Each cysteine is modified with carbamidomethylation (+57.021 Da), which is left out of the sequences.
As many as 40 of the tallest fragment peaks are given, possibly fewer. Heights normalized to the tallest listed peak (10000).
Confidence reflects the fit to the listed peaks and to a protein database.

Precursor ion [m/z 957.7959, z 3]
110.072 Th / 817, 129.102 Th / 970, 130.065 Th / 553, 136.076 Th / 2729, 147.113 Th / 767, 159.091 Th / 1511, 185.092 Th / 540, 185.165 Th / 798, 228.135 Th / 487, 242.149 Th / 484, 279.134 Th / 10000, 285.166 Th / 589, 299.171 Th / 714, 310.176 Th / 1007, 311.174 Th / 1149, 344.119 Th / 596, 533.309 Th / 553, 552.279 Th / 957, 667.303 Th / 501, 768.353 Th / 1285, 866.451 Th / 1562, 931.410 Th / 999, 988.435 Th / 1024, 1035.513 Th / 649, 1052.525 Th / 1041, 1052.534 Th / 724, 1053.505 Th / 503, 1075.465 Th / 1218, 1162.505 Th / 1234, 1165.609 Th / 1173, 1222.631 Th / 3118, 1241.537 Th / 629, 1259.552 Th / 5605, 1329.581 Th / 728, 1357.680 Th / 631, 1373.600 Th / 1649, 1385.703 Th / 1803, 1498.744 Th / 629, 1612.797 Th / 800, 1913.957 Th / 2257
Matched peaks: 129.102 (y1-18); 136.076 (immonium Y); 147.113 (y1); 159.091 (immonium W); 185.092 (internal PS); 228.135 (internal IN); 285.166 (b2); 299.171 (internal QGL); 552.279 (y4); 667.303 (y5); 768.353 (y6); 866.451 (b8); 931.410 (y7); 988.435 (y8); 1035.513 (b9-17); 1052.525 (b9); 1075.465 (y9); 1162.505 (y10); 1165.609 (b10); 1222.631 (b11); 1241.537 (y11-18); 1259.552 (y11); 1373.600 (y12); 1385.703 (b12)
Interpretation: QRPGQGLEWIGYINPSSGYTN[Deamidated]YNQK
How sure: strong, 90%
Formula: C128H187N35O41
Calculated mass: 2870.3624 Da
Precursor error: +1.2 ppm
Share of listed intensity explained: 60%
Backbone bonds with an ion: 16 of 24
Precursor neutral mass: 2870.366 Da

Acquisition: Sample organism: Mus musculus. Conditions of this sample: material: testis; genotype: wild type; treatment: anti-DNALI1 immunoprecipitation; extract: anti-DNALI1 immunoprecipitate; method: Orbitrap Fusion HCD DDA. Digestion protease: trypsin. Where isotope peaks gave a fragment's charge, it was converted to its singly charged m/z.